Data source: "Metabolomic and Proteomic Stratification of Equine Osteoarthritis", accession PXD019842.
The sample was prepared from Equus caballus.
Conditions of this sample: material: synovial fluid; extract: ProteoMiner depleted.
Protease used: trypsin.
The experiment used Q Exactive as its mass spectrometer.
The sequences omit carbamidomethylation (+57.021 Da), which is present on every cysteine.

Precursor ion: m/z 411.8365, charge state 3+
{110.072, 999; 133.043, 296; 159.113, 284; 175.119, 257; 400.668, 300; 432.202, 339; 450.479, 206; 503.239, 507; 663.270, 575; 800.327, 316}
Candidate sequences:
- VSSCHCAPCR	99%
Mods: only the fixed ones
Calculated mass: 1232.4849 Da
Error: +2.3 ppm
From protein: Complement component C8 beta chain (C8B, A0A3Q2LBD1)
Residues: 500-509
Measured neutral mass: 1232.488 Da
Specificity: one end was not made by the enzyme
Residues whose order the peaks leave open: V1-C4, P8-C9
Fragment ions: 110.072 immonium H, 133.043 immonium C(cam), 159.113 a2, 175.119 y1, 400.668 y6(2+), 432.202 y3, 503.239 y4, 663.270 y5, 800.327 y6